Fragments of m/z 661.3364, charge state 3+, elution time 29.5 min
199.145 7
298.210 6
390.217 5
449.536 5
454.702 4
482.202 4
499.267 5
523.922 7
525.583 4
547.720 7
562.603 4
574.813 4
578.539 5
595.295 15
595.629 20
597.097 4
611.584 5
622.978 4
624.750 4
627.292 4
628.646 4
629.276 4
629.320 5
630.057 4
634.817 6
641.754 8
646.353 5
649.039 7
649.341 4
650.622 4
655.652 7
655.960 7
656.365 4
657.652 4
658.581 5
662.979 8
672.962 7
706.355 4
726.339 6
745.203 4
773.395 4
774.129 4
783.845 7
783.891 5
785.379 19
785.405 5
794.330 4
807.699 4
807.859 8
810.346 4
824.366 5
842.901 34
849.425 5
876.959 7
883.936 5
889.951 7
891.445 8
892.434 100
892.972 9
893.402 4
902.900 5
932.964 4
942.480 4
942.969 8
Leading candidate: VVVDSANYHHTVEIVDGK (confidence 0.90)
PTMs: none | Elemental formula: C87H136N24O29 | Precursor error: -1.6 ppm | Matched intensity: 49% | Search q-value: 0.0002 | Species: Bos taurus | Measured neutral mass: 1980.987 Da | Order not shown by the fragments: S5-A6, Y8-H9, H10-E13, I14-D16, G17-K18
Peak identities: b2+ = 199.145, b3+ = 298.210, y9++ = 499.267, y16+++ = 595.295, y16+++ isotope = 595.629, y11++ = 649.341, p-NH3+++ = 655.652, y12++ = 706.355, b13++ = 726.339, y14++ = 785.379, y15++ = 842.901, y16-NH3++ = 883.936, b16++ = 889.951, y16++ = 892.434, y17-H2O++ = 932.964

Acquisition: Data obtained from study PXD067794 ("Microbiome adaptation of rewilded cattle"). The sample is from Bos taurus. Enzyme used for proteolysis: trypsin. The instrument in this experiment was timsTOF Pro.